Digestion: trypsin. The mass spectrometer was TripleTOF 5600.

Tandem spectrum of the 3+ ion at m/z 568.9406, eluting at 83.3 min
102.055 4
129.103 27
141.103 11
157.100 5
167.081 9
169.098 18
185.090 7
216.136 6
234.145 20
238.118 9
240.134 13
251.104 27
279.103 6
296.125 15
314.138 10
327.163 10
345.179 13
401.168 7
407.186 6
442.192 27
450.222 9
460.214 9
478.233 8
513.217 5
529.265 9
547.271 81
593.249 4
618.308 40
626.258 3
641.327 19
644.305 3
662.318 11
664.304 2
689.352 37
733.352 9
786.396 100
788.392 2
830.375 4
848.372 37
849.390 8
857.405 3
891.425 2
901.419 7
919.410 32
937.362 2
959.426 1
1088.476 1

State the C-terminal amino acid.
Lysine (K)

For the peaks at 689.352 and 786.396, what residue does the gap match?
The spacing of 97.044 matches proline (P), whose residue mass is 97.053.

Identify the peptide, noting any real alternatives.
#1 DYKPSAADAPAAPSESK: 99%

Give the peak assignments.
786.396 is y8 | 547.271 is y5 | 618.308 is y6 | 689.352 is y7 | 848.372 is b8 | 919.410 is b9 | 251.104 is a2 | 442.192 is internal PSAAD | 129.103 is y1-H2O | 234.145 is y2 | 169.098 is internal AP | 240.134 is internal APA | 345.179 is y7^2 | 141.103 is internal AP-CO | 662.318 is b6 | 327.163 is internal PSAA | 167.081 is internal PS-H2O | 450.222 is y4 | 529.265 is y5-H2O | 733.352 is b7 | 460.214 is b9^2 | 401.168 is internal PSES | 901.419 is b9-H2O | 185.090 is internal PS | 279.103 is b2 | 407.186 is b3 | 216.136 is y2-H2O | 830.375 is b8-H2O | 102.055 is immonium E | 644.305 is b6-H2O | 891.425 is a9

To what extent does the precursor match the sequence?
The calculated m/z is 568.9407, so the error is -0.2 ppm.